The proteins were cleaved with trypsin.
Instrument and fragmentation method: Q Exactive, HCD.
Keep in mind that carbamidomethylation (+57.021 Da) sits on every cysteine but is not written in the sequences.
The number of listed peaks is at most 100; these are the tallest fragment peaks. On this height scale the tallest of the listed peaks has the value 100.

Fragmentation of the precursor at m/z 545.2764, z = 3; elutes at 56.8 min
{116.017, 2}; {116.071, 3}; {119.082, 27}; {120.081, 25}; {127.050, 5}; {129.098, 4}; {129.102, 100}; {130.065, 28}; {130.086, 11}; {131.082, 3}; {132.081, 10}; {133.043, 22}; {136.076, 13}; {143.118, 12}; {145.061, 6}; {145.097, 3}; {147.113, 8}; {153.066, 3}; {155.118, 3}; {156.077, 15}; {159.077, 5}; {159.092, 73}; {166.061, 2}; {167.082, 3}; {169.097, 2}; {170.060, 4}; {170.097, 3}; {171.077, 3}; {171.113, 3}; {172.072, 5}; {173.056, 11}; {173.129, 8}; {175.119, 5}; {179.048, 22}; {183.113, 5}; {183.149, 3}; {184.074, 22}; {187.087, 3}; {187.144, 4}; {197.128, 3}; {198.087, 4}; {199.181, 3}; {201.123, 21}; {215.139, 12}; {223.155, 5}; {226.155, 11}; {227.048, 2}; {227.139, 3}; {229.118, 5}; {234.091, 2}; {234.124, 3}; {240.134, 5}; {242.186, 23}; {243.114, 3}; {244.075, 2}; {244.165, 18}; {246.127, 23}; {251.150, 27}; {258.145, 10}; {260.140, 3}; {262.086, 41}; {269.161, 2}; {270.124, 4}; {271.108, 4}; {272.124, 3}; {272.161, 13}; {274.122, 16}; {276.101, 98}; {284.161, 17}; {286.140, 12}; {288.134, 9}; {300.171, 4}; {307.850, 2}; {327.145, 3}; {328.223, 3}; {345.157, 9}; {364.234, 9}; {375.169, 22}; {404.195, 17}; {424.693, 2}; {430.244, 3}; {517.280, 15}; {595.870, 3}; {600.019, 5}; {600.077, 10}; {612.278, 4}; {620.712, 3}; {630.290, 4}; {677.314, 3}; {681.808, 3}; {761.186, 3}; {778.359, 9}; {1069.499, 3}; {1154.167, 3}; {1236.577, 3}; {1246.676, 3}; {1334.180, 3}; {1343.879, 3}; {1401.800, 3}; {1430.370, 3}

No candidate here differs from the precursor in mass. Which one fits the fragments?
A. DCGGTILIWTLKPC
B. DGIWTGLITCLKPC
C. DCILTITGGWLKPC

Final answer: B, DGIWTGLITCLKPC. Number of matched b and y ions: 4 for A, 9 for B and 4 for C.

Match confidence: secure, 99%
Assigned peaks: 133.043 Imm-C(cam) | 145.061 a2 | 159.092 Imm-W | 173.056 b2 | 179.048 y1 | 258.145 a3 | 272.161 int(TGL) | 276.101 y2 | 286.140 b3 | 327.145 int(WTG-18) | 328.223 int(LIT) | 345.157 int(WTG) | 375.169 int(ITC) | 404.195 y3 | 517.280 y4 | 612.278 b6-18 | 630.290 b6 | 677.314 y5 | 778.359 y6